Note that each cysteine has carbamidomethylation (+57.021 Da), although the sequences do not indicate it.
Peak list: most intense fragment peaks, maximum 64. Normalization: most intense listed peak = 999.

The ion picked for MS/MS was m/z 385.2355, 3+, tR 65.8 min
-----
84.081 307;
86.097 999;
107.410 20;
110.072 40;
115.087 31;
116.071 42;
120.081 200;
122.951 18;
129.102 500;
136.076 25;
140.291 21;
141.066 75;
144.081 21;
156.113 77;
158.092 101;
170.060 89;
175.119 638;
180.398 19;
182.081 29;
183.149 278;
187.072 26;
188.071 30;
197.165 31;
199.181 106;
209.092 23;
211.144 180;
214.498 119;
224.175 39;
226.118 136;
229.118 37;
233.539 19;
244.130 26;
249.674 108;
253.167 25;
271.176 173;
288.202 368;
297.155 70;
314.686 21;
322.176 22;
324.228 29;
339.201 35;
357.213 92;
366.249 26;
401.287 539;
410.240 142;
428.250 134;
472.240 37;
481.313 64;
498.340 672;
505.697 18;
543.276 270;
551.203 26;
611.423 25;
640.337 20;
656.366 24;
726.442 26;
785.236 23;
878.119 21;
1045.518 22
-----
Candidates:
1. ADKLDLPLLR	confident
Elemental formula: C52H92N14O15
Mass error: -1.7 ppm
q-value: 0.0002
Protein: 3,4-dihydroxy-2-butanone 4-phosphate synthase (RIB3, Q99258)
Location: 64-73
Observed mass: 1152.685 Da
Order not fixed by the main ion series: A1-D2, K3-L4
Peak identities:
y1: 175.119
y2: 288.202
y3: 401.287
y4: 498.340
y4^2+: 249.674
y5: 611.423
b2: 187.072
b4: 428.250
b5: 543.276
b6: 656.366
y1-NH3: 158.092
y2-NH3: 271.176
y4-NH3: 481.313
b3-H2O: 297.155
b4-H2O: 410.240
int. LP-CO: 183.149
int. LP: 211.144
int. LD: 229.118
int. DK: 244.130
int. LPL: 324.228
int. DKL: 357.213
int. DKLD: 472.240
imm K-NH3: 84.081
imm L/I: 86.097

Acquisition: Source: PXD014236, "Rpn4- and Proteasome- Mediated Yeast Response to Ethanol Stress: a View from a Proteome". The sample derives from Saccharomyces cerevisiae. Sample details: medium: YPD. Digestion: trypsin. These spectra were measured on Q Exactive HF.